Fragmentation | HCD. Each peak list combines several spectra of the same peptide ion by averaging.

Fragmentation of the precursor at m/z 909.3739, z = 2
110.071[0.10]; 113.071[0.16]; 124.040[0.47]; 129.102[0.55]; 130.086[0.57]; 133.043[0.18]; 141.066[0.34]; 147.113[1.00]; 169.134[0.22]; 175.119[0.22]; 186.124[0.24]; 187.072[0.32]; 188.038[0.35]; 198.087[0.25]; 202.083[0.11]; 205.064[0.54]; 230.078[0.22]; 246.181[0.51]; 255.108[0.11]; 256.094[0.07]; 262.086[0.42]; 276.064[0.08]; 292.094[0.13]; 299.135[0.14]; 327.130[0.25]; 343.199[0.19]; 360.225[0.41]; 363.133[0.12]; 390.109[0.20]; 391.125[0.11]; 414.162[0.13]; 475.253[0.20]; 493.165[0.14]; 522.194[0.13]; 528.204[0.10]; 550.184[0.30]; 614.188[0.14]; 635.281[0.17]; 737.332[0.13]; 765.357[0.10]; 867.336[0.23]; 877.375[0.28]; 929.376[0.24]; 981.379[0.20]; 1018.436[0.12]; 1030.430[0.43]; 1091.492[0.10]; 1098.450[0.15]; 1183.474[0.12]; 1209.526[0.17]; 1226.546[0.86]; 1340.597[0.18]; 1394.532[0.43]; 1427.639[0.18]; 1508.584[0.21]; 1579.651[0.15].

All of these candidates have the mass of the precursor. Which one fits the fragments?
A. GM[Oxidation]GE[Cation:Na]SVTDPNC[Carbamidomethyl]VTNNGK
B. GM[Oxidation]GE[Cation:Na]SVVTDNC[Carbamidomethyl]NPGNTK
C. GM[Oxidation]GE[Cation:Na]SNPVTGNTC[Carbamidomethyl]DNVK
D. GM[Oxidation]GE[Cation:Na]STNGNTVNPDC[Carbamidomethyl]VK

Option C. Matching b and y ions: 3 for A, 3 for B, 9 for C and 4 for D.

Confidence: 0.99
Fragment ions: 147.113 is y1 | 246.181 is y2 | 360.225 is y3 | 475.253 is y4 | 635.281 is y5 | 205.064 is b2 | 262.086 is b3 | 614.188 is b6 | 1183.474 is b12 | 129.102 is y1-H2O | 130.086 is y1-NH3 | 343.199 is y3-NH3 | 141.066 is b2-CH4SO | 198.087 is b3-CH4SO | 550.184 is b6-CH4SO | 1018.436 is b11-CH4SO | 1394.532 is b14-CH4SO | 1508.584 is b15-CH4SO | 877.375 is parent-CH4SO²⁺ | 299.135 is int SNP | 390.109 is int C[Carbamidomethyl]DN | 133.043 is immonium C(cam)